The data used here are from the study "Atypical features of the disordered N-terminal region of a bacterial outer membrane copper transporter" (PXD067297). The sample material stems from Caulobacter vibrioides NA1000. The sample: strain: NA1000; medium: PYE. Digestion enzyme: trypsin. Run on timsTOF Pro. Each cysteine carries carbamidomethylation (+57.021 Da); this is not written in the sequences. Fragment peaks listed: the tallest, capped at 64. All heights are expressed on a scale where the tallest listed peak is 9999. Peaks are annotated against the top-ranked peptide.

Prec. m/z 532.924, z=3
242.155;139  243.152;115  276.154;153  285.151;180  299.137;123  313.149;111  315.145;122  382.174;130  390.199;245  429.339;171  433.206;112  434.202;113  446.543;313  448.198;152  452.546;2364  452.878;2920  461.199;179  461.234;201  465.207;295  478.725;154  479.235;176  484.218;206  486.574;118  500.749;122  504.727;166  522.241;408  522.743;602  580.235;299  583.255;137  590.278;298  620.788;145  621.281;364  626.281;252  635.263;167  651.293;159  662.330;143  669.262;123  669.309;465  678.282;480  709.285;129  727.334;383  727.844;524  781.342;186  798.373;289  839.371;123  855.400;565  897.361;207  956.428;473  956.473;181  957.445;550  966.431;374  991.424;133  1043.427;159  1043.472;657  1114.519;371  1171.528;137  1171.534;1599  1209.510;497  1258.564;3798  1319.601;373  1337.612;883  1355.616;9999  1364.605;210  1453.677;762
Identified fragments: y2 +EK at 276.154 | y3 +N at 390.199 | y4 +A at 461.234 | y5 +E at 590.278 | y6 +H at 727.334 | y7 +A at 798.373 | y8 +G at 855.400 | y9^2 +T at 478.725 | y10 +S at 1043.472 | y10^2 at 522.241 | y11 +A at 1114.519 | y12 +G at 1171.534 | y13 +S at 1258.564 | y14 +P at 1355.616 | y14^3 at 452.546 | y15^2 +V at 727.844 | y7-NH3 at 781.342 | y13-H2O^2 at 620.788 | y13-NH3^2 at 621.281 | y14-H2O at 1337.612 | y14-H2O^2 at 669.309 | PSGA internal at 313.149 | y14^3 iso1 at 452.878
Candidate peptides:
1) AAVPSGASTGAHEANEK | 99%
Mods: none | Formula: C65H105N21O26 | Monoisotopic mass: 1595.7540 Da | Cleavages seen: 14 of 16 | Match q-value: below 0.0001 | Source protein: Enolase (eno, B8GW68) | Organism: Caulobacter vibrioides | Observed mass: 1595.750 Da | Order not fixed by the main ion series: E16-K17